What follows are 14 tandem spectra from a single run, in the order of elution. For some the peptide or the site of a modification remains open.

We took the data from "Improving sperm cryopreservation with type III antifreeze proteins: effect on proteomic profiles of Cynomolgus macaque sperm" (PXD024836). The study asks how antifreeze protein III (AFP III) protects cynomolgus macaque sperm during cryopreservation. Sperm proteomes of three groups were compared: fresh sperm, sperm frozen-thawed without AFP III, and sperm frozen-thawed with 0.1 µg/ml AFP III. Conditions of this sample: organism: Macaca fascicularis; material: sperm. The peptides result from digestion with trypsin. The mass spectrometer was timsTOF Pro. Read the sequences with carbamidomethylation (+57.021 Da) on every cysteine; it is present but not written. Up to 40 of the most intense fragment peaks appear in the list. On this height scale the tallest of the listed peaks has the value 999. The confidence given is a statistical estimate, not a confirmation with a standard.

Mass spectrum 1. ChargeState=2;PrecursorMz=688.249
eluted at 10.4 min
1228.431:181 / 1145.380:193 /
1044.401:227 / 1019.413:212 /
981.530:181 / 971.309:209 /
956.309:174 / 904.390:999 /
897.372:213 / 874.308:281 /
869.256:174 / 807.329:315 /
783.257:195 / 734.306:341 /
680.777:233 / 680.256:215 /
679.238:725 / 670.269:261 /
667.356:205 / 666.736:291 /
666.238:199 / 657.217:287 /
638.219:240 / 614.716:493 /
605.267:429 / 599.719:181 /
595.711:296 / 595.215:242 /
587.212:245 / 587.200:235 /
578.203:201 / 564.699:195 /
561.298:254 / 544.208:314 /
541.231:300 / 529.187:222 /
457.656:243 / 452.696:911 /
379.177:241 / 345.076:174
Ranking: no confident match
Neutral mass: 1374.483 Da

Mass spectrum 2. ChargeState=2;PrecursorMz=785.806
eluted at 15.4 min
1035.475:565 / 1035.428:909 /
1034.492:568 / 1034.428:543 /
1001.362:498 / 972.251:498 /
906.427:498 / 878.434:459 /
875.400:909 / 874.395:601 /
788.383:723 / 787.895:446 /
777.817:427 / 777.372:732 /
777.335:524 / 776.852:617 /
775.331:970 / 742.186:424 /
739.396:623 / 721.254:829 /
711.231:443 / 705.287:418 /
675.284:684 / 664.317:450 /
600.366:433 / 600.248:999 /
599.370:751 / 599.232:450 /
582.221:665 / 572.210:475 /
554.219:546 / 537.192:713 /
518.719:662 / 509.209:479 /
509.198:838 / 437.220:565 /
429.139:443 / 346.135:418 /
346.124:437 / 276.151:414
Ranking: unidentified
Neutral mass: 1569.597 Da

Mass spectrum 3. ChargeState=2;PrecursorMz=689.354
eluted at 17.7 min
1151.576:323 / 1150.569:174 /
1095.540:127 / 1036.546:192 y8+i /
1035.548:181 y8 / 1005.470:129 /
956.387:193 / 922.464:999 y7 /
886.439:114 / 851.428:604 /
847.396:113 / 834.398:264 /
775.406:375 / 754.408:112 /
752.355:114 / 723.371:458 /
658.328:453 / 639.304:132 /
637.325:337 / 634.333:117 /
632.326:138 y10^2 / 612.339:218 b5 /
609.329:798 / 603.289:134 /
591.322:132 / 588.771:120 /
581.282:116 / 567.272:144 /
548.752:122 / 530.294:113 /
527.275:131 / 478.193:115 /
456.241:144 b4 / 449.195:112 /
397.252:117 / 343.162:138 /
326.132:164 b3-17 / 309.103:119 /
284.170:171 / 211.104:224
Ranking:
* NVEIRTCKETK, probability 65%
Neutral mass: 1376.693 Da

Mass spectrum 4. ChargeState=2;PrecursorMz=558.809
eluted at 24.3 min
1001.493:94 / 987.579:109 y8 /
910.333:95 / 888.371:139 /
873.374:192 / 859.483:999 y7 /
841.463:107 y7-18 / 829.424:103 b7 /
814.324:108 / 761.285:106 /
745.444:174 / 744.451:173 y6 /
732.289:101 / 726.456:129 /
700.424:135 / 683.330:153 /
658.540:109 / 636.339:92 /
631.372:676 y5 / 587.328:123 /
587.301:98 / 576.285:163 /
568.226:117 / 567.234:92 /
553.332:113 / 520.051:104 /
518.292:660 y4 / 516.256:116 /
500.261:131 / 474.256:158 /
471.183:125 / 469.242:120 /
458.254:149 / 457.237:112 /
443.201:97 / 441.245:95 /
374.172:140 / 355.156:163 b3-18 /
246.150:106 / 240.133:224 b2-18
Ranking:
* EKDILTELR, probability 98%
Neutral mass: 1115.603 Da
Order not fixed by the main ion series: T6-E7, L8-R9

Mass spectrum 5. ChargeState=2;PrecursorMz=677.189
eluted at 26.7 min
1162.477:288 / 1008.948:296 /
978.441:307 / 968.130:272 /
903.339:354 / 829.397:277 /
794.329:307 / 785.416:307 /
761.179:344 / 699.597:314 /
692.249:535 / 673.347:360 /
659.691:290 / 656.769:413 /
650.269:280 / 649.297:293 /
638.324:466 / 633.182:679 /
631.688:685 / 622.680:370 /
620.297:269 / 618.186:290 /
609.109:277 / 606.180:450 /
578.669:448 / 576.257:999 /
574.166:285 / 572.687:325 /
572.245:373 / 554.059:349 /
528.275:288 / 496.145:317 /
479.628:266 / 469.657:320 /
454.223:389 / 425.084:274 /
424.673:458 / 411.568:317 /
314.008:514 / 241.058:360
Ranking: none found
Neutral mass: 1352.363 Da

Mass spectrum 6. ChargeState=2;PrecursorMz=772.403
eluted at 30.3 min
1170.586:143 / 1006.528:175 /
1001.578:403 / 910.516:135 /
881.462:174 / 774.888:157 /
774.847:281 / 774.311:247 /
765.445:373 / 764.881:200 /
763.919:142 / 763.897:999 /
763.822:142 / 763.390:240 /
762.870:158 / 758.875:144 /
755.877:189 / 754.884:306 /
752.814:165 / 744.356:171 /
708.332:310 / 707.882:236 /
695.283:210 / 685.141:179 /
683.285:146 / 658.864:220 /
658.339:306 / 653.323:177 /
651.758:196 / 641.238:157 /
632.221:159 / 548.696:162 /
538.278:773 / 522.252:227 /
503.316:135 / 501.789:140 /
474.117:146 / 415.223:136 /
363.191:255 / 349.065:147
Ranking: unassigned
Neutral mass: 1542.791 Da

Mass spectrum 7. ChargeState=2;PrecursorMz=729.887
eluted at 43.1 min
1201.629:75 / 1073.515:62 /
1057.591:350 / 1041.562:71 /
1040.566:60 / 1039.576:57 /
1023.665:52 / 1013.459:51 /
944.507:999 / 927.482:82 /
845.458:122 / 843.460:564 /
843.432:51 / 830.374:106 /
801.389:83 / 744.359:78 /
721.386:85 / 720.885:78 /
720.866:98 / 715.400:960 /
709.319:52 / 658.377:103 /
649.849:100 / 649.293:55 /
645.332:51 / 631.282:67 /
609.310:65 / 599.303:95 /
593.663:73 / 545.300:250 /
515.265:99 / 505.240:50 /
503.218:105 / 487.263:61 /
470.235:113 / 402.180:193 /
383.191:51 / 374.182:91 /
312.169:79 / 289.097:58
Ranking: unidentified
Neutral mass: 1457.759 Da

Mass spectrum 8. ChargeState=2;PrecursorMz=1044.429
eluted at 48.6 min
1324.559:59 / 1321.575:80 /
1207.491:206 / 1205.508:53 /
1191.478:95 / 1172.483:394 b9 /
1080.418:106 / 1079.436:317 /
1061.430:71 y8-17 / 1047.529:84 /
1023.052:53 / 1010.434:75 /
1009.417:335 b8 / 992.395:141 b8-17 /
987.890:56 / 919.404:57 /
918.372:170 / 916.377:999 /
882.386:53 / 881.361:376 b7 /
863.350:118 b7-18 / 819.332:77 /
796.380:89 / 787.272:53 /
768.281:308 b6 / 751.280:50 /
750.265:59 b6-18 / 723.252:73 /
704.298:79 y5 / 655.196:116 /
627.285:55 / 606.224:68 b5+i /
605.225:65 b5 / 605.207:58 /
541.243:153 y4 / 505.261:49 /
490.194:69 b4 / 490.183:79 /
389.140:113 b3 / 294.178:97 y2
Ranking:
* ICDTDYIQYPNYCSFK as its M+1 isotope, probability 90%
Neutral mass: 2086.843 Da (M+1 peak)
Order not fixed by the main ion series: I1-D3, P10-N11, C13-S14, F15-K16

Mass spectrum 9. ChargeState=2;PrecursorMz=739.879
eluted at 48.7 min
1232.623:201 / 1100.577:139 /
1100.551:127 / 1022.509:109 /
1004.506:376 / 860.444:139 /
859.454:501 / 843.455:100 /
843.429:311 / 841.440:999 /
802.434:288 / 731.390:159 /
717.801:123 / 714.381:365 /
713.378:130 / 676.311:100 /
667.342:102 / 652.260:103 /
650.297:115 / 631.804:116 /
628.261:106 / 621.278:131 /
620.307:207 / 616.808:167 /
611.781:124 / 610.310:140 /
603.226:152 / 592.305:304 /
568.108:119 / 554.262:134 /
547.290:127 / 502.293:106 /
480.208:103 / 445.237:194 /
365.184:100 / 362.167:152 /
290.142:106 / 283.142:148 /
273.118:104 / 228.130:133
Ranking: none found
Neutral mass: 1477.743 Da

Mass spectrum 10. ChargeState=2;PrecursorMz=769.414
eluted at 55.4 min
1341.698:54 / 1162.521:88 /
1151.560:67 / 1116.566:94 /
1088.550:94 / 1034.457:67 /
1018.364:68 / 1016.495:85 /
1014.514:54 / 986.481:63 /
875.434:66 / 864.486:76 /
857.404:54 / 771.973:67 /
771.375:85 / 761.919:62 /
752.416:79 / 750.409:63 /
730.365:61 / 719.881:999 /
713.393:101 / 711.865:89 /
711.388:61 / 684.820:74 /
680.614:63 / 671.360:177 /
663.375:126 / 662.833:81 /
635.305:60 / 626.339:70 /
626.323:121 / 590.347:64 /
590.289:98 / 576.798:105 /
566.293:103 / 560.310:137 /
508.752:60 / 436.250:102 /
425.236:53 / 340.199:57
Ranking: unidentified
Neutral mass: 1536.813 Da

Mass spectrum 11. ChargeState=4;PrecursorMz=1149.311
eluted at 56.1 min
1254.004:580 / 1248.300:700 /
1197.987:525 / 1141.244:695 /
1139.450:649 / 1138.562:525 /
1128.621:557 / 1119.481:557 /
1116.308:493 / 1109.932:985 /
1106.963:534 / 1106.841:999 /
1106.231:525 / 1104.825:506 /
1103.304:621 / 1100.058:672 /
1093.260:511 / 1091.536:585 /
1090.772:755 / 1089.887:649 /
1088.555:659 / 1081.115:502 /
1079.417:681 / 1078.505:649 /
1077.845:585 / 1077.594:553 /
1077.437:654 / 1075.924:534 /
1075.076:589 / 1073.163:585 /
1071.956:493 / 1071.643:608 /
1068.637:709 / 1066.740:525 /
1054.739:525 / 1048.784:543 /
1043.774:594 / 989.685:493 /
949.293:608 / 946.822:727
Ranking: no confident match
Neutral mass: 4593.215 Da

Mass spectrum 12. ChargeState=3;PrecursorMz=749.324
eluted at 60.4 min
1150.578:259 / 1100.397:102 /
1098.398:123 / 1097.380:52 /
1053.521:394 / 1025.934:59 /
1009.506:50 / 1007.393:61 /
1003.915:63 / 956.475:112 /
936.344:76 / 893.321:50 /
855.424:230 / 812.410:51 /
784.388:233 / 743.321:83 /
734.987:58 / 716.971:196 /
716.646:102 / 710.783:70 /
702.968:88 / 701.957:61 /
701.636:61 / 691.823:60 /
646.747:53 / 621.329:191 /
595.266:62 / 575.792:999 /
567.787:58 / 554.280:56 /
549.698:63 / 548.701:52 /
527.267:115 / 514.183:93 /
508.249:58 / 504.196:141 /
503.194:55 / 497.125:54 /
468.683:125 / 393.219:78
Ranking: unknown
Neutral mass: 2244.950 Da

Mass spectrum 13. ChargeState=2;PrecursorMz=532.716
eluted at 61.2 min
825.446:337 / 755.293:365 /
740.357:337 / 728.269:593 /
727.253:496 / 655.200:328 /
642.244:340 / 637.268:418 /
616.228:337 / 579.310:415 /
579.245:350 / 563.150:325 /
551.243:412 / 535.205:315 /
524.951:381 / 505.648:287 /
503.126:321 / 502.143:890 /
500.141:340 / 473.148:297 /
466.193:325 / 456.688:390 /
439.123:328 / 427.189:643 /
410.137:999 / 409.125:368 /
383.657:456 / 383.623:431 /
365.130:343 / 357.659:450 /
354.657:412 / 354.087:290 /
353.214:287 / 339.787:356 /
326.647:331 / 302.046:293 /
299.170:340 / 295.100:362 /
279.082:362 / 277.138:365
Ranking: none found
Neutral mass: 1063.417 Da

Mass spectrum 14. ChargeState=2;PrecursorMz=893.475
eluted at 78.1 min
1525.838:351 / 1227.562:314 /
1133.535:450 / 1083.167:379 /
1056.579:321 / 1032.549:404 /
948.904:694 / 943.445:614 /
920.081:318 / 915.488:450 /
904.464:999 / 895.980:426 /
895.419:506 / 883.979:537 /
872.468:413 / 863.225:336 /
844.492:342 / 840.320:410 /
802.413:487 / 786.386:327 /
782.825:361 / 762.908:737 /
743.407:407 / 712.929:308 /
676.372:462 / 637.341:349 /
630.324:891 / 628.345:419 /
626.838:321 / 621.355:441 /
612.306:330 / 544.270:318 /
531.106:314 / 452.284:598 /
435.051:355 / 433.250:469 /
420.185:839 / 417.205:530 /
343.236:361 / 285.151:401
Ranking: unassigned
Neutral mass: 1784.935 Da